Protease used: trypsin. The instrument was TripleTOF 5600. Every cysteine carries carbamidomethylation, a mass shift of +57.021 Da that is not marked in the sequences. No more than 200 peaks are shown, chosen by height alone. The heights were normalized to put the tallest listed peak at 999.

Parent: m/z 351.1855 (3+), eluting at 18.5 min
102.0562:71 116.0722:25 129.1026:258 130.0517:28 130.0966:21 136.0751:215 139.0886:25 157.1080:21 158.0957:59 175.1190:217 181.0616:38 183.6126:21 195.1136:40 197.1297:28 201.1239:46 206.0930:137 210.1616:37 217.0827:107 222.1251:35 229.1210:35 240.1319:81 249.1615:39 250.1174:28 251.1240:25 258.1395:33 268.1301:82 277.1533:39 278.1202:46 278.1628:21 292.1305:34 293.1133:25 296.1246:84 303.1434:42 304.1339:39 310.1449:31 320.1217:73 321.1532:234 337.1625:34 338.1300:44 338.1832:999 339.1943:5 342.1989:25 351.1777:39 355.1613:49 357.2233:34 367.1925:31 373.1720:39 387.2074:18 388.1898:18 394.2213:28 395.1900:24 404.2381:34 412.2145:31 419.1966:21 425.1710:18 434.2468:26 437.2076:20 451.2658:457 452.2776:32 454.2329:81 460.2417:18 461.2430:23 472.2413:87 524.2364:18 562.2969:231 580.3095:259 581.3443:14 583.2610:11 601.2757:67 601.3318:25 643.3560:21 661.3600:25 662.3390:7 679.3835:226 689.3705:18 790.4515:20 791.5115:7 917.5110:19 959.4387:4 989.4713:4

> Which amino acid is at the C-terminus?
R, that is, arginine.

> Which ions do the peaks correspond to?
102.0562 imm(E), 136.0751 imm(Y), 157.1080 y1-H2O, 175.1190 y1, 217.0827 a2, 249.1615 internal LY-CO, 277.1533 internal LY, 321.1532 y2-NH3, 338.1832 y2, 355.1613 b3-H2O, 373.1720 b3, 404.2381 y6++, 451.2658 y3, 454.2329 b4-H2O, 460.2417 y7-NH3++, 472.2413 b4, 562.2969 y4-H2O, 580.3095 y4, 601.2757 b5, 661.3600 y5-H2O, 679.3835 y5, 790.4515 y6-NH3

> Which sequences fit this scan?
{"DEKVELYR": "99%"}

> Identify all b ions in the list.
b3, b4 and b5.